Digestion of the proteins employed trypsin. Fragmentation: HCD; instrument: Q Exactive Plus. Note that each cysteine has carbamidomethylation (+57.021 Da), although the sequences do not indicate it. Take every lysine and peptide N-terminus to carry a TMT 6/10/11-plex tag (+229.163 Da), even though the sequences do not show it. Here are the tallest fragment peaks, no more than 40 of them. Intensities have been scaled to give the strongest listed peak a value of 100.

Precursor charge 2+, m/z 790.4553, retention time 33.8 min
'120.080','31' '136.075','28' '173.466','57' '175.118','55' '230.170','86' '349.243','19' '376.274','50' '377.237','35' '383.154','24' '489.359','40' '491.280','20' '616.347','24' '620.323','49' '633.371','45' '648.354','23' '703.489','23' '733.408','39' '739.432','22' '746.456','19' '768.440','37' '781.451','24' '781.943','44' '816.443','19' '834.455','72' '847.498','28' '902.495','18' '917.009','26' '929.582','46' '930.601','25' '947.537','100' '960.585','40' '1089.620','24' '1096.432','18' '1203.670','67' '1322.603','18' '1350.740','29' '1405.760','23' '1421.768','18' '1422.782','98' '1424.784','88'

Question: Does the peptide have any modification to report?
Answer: No, none to report.

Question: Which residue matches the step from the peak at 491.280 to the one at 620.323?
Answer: The peaks are 129.043 apart, matching glutamate (E) with residue mass 129.043.

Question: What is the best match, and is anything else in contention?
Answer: FNELTLPTFLR, 99%

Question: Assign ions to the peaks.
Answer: 175.118 y1, 633.371 y5, 746.456 y6, 847.498 y7, 960.585 y8, 1089.620 y9, 1203.670 y10, 377.237 b1, 491.280 b2, 620.323 b3, 733.408 b4, 834.455 b5, 947.537 b6, 616.347 y5-NH3, 816.443 b5-H2O, 349.243 a1, 781.451 precursor-H2O 2+, 781.943 precursor-NH3 2+, 120.080 immonium F, 230.170 cleaved tag

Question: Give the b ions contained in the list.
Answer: b1, b2, b3, b4, b5 and b6.

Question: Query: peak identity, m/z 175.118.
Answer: The peak at m/z 175.118 is y1: the last residue (R), charge 1+.

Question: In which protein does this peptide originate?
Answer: Phosphatidylserine decarboxylase proenzyme 1, mitochondrial (PSD1, G0SGZ1, Chaetomium thermophilum), residues 126 to 136.

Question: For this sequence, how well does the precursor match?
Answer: Computed m/z 790.4559, giving -0.8 ppm error.